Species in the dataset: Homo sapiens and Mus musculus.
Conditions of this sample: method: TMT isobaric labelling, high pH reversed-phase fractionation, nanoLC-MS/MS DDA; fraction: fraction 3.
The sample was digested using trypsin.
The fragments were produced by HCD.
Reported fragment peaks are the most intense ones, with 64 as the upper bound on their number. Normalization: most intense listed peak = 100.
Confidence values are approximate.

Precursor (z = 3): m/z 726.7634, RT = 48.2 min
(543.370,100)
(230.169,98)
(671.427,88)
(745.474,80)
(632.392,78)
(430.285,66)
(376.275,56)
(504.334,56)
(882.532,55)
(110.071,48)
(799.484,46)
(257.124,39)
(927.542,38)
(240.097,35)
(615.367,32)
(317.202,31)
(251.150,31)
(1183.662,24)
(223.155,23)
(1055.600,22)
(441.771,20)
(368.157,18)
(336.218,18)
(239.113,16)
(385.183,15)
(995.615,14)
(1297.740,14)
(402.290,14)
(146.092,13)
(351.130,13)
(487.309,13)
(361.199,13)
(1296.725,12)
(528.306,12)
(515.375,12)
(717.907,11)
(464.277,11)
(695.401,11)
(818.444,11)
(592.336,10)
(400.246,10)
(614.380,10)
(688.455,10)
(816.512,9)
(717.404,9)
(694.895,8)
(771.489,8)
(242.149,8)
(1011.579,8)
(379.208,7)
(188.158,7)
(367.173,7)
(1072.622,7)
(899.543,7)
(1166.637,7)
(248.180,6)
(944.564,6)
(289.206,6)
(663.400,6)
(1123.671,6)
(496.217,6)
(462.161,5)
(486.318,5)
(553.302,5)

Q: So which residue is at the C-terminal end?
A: It is lysine (K).

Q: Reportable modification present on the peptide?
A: Yes. The peptide carries the following: a TMT 6/10/11-plex tag on the N-terminus and a TMT 6/10/11-plex tag on K14.

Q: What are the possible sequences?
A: [TMT6plex]-SLIQQQQQIHLQQK[TMT6plex]
Confidence: 99%

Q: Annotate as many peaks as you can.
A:
110.071: Imm-H
223.155: internal IH-CO
230.169: cleaved tag
242.149: internal IQ
251.150: internal IH
257.124: internal QQ
289.206: a1
317.202: b1
376.275: y1
379.208: internal QIH
385.183: internal QQQ
402.290: a2
430.285: b2
441.771: y5^2
487.309: y2-NH3
504.334: y2
515.375: a3
543.370: b3
614.380: y3-H2O
615.367: y3-NH3
632.392: y3
671.427: b4
717.404: b10^2
717.907: b10^2 isotope
745.474: y4
771.489: a5
799.484: b5
882.532: y5
899.543: a6
927.542: b6
995.615: y6
1055.600: b7
1123.671: y7
1166.637: b8-NH3
1183.662: b8